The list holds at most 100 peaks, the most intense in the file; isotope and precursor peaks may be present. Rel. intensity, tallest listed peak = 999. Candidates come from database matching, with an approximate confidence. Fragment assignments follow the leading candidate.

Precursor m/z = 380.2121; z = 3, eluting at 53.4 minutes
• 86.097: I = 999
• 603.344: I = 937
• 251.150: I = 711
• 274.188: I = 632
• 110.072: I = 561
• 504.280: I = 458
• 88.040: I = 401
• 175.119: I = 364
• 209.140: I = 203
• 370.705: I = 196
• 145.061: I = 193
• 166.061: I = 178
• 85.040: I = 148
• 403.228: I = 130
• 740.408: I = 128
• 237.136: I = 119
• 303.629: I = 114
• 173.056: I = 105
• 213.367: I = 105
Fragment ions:
| m/z | ion |
|---|---|
| 175.12 | y1 |
| 274.19 | y2 |
| 403.23 | y3 |
| 504.28 | y4 |
| 603.34 | y5 |
| 740.41 | y6 |
| 370.71 | y6²⁺ |
| 173.06 | b2 |
| 88.04 | a1 |
| 145.06 | a2 |
| 209.14 | internal HV-CO |
| 237.14 | internal HV |
| 251.15 | internal LH |
| 86.10 | Imm-L/I |
| 110.07 | Imm-H |
Peptide: DGLLHVTEVR
Match probability: 99%
Elemental formula: C49H83N15O16; Calculated mass: 1137.6142 Da; Protein: Polyribonucleotide nucleotidyltransferase (pnp, A0AAJ5SH08); Measured neutral mass: 1137.614 Da; Residues whose order the peaks leave open: D1-G2

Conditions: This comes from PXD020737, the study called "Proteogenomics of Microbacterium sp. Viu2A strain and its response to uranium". Organism(s): Microbacterium sp. The sample: strain: Viu2A. Peptides were generated by digestion with trypsin. Instrument of acquisition: Q Exactive HF.